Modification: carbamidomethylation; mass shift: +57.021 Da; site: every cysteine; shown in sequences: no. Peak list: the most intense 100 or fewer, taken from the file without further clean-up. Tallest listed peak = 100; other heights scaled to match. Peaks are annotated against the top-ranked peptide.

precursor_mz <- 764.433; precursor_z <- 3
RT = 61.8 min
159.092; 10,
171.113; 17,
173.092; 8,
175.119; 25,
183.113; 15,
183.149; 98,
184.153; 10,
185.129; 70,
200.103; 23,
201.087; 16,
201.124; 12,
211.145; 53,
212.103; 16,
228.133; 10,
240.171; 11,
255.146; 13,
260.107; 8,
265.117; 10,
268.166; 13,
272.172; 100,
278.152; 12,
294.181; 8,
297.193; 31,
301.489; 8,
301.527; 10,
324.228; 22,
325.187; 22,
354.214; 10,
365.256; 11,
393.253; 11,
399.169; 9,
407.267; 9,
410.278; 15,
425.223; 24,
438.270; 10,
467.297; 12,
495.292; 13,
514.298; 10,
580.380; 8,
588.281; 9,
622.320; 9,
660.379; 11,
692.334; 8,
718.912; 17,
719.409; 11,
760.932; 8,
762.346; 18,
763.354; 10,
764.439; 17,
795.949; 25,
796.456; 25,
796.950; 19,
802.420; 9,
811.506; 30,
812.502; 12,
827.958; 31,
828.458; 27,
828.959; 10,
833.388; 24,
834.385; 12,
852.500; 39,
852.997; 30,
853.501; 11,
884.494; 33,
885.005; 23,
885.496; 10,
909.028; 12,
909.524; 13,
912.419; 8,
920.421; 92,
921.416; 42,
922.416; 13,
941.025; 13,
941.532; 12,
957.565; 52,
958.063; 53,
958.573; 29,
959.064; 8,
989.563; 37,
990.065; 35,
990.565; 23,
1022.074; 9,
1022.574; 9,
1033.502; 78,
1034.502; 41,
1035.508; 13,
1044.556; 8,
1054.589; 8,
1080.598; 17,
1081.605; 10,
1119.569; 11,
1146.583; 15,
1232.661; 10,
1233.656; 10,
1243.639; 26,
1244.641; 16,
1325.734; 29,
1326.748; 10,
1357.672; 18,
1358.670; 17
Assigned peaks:
* 175.119 = y1 +R
* 272.172 = y2 +P
* 514.298 = y4 +LE
* 811.506 = y7 +ALL
* 1080.598 = y10 +PGD
* 718.912 = y13++ +SIR
* 827.958 = y15++ +AM[Oxidation]
* 884.494 = y16++ +L
* 941.025 = y17++ +L
* 989.563 = y18++ +P
* 185.129 = b2 +LA
* 255.146 = y2-NH3
* 795.949 = y15-CH4SO++
* 852.500 = y16-CH4SO++
* 957.565 = y18-CH4SO++
* 324.228 = internal-PLL
* 719.409 = y13++ M+1
* 796.456 = y15-CH4SO++ M+1
* 796.950 = y15-CH4SO++ M+2
* 812.502 = y7 M+1
* 828.458 = y15++ M+1
* 828.959 = y15++ M+2
* 852.997 = y16-CH4SO++ M+1
* 853.501 = y16-CH4SO++ M+2
* 941.532 = y17++ M+1
* 958.063 = y18-CH4SO++ M+1
* 958.573 = y18-CH4SO++ M+2
* 990.065 = y18++ M+1
* 990.565 = y18++ M+2
* 1081.605 = y10 M+1
Candidate: LAEPLLAM[Oxidation]SIRPGDALLLEPR 0.99
PTMs: oxidation on M8; Chemical formula: C102H175N27O30S; Monoisotopic mass: 2290.2719 Da; Matched intensity: 41%; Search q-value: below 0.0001
Further peaks fit a co-eluting peptide: GIGGPILSASSYFMK, charge 2, m/z 764.40; its peaks: b2 171.113, b3 228.133, y2 278.152, y3 425.223, b6 495.292, y4 588.281, y6 762.346, y7 833.388, y8 920.421, y9 1033.502, y10 1146.583, y11 1243.639

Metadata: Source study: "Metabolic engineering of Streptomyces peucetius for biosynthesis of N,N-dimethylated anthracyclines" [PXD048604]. The sample under study is from Streptomyces peucetius subsp. caesius. Digest: trypsin. Instrument and fragmentation method: Q Exactive HF, HCD.